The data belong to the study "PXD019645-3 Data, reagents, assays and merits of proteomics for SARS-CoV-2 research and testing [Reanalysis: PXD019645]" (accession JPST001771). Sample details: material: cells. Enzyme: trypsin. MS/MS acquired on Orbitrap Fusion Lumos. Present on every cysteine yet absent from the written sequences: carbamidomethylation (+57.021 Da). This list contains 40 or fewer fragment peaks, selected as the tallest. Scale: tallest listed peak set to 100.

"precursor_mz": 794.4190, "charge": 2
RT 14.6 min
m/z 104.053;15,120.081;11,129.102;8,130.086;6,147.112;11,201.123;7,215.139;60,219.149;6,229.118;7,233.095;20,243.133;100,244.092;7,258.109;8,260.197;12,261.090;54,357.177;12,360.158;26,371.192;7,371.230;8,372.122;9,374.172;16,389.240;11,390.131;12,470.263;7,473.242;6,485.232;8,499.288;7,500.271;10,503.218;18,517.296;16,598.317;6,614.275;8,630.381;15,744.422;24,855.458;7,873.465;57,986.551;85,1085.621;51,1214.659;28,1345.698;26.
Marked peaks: 147.112 = y1, 260.197 = y2, 389.240 = y3, 517.296 = y4, 630.381 = y5, 744.422 = y6, 873.465 = y7, 986.551 = y8, 1085.621 = y9, 1214.659 = y10, 1345.698 = y11, 243.133 = b2, 374.172 = b3, 503.218 = b4, 129.102 = y1-H2O, 130.086 = y1-NH3, 371.230 = y3-H2O, 499.288 = y4-H2O, 500.271 = y4-NH3, 855.458 = y7-H2O, 215.139 = a2, 201.123 = internal-EV-CO, 229.118 = internal-EV, 233.095 = internal-EM-CO, 244.092 = internal-EN, 258.109 = internal-QE, 261.090 = internal-EM, 357.177 = internal-LEN, 360.158 = internal-MEV, 371.192 = internal-LQE, 372.122 = internal-EME-H2O, 390.131 = internal-EME, 470.263 = internal-LENL, 473.242 = internal-MEVL, 485.232 = internal-ENLQ, 104.053 = imm M
Peptide call: LEMEVLENLQELK [firm]
Elemental formula: C69H118N16O24S
Calculated mass: 1586.8226 Da
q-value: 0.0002
Precursor neutral mass: 1586.823 Da